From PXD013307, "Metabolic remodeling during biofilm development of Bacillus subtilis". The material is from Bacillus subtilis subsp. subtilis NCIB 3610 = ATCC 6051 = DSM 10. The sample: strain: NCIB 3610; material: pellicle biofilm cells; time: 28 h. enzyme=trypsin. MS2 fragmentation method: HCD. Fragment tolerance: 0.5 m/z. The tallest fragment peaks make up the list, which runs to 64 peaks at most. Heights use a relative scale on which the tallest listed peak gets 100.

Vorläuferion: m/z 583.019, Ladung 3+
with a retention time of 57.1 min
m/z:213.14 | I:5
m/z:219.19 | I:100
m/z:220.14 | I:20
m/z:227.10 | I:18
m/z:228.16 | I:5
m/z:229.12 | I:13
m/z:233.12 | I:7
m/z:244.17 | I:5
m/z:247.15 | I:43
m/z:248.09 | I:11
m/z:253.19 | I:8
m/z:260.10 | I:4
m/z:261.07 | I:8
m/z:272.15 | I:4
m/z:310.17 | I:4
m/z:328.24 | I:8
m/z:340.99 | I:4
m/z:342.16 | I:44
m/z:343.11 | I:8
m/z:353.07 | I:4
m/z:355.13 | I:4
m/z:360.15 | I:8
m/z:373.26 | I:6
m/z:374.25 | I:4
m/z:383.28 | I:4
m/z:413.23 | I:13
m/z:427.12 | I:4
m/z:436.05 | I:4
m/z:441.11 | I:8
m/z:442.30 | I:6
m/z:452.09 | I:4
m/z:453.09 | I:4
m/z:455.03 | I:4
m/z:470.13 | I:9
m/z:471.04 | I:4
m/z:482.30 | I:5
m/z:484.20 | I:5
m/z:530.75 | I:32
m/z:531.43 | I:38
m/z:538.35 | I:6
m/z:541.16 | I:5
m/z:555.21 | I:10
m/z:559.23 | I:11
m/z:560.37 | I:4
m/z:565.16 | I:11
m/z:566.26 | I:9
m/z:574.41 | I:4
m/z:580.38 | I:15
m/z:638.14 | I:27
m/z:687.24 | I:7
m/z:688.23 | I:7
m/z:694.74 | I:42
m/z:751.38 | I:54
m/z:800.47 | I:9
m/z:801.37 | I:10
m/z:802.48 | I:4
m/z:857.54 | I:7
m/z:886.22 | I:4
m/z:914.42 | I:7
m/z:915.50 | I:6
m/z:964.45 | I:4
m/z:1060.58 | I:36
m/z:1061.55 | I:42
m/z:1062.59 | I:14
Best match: FVIIDVPYIKGELLK [almost certain]
Chemical formula: C86H139N17O21
Theoretical neutral mass: 1746.0331 Da
Bonds covered: 9 of 14
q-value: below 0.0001
Neutral mass: 1746.035 Da
Fragment matches: 219.19 [a2], 229.12 [b2-H2O], 247.15 [b2], 260.10 [y2], 342.16 [b3-H2O], 360.15 [b3], 373.26 [y3], 482.30 [y8²⁺], 530.75 [y9²⁺ or b9²⁺], 559.23 [y5], 560.37 [y5 M+1], 580.38 [y10²⁺], 638.14 [y11²⁺], 694.74 [y12²⁺], 751.38 [y13²⁺], 800.47 [y7 or y14²⁺], 801.37 [b14²⁺], 1060.58 [y9 or b9]